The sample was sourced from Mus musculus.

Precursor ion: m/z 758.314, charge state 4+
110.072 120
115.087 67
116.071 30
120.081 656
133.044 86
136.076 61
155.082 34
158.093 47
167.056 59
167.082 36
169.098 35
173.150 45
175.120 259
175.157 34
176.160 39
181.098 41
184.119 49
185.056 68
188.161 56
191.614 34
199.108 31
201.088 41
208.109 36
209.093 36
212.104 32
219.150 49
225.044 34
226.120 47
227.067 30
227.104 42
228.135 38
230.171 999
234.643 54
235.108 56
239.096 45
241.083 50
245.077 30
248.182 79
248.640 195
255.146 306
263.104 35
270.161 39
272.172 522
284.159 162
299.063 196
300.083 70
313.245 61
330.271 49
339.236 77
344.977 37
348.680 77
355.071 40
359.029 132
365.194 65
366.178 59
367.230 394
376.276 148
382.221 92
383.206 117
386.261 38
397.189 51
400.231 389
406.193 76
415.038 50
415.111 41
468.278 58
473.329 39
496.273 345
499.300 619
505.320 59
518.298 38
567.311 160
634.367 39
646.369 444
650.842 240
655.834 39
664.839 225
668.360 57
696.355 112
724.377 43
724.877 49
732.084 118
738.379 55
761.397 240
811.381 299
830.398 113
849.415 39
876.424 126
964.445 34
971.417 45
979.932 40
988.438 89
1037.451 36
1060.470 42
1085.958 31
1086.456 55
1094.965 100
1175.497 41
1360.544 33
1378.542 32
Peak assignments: 175.120 = y1 +R, 272.172 = y2 +P, 400.231 = y3 +Q, 499.300 = y4 +V, 646.369 = y5 +F, 761.397 = y6 +D, 876.424 = y7 +D, 367.230 = b1 +[TMT6plex]-H, 184.119 = b1 2+, 496.273 = b2 +E, 248.640 = b2 2+, 567.311 = b3 +A, 284.159 = b3 2+, 696.355 = b4 +E, 348.680 = b4 2+, 811.381 = b5 +D, 406.193 = b5 2+, 971.417 = b6 +C[Carbamidomethyl], 664.839 = b7 2+ +K[TMT6plex], 738.379 = b8 2+ +F, 158.093 = y1-NH3, 255.146 = y2-NH3, 382.221 = y3-H2O, 383.206 = y3-NH3, 1060.470 = y9-H3PO4, 1175.497 = y10-H3PO4, 397.189 = b5-H2O 2+, 655.834 = b7-H2O 2+, 830.398 = b10-H3PO4 2+, 339.236 = a1, 468.278 = a2, 668.360 = a4, 201.088 = EA internal, 226.120 = QP internal, 227.067 = ED-H2O internal, 228.135 = VQ internal, 235.108 = DF-CO internal, 245.077 = ED internal, 263.104 = DF internal, 518.298 = C[Carbamidomethyl]K[TMT6plex] internal, 110.072 = imm(H), 120.081 = imm(F), 133.044 = imm(C(cam)), 230.171 = whole tag
First choice: [TMT6plex]-HEAEDC[Carbamidomethyl]K[TMT6plex]FS[Phospho]DDS[Phospho]DDDFVQPR
Certainty: 99%
Alternatives: none
Matched intensity: 71% | Protein match: Transcription intermediary factor 1-alpha (Trim24, Q64127) | Residues: 1018-1037 | Protein's organism: Mus musculus | Precursor neutral mass: 3029.227 Da | Stretches of unproven order: S9-D13